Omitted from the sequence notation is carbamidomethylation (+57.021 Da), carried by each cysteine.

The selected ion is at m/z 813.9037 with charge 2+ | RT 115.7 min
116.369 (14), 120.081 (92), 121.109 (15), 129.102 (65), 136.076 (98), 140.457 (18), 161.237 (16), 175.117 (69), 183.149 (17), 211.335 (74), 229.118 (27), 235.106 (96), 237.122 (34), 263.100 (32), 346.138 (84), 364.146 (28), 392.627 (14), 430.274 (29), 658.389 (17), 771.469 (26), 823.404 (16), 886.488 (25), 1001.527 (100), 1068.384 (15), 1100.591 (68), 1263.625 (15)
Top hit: DFTYVDDIVEGVVR, very strong, 99%
Modified residues: none; Chemical formula: C73H111N17O25; Theoretical neutral mass: 1625.7937 Da; Precursor error: -0.5 ppm; Share of listed intensity explained: 73%; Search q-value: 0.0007; Precursor neutral mass: 1625.793 Da; Order not shown by the fragments: D1-F2, V9-E10, G11-V13
Interpreted peaks: 120.081 is imm(F), 136.076 is imm(Y), 175.117 is y1+, 229.118 is int. DI, 235.106 is a2+, 263.100 is b2+, 346.138 is b3-H2O+, 364.146 is b3+, 430.274 is y4+, 658.389 is y6+, 771.469 is y7+, 886.488 is y8+, 1001.527 is y9+, 1100.591 is y10+, 1263.625 is y11+

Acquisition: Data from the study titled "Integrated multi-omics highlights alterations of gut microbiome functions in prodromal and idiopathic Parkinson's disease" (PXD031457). Sample conditions: organism: human gut metagenome; material: feces. The enzyme used for digestion was trypsin. These spectra were measured on Q Exactive HF.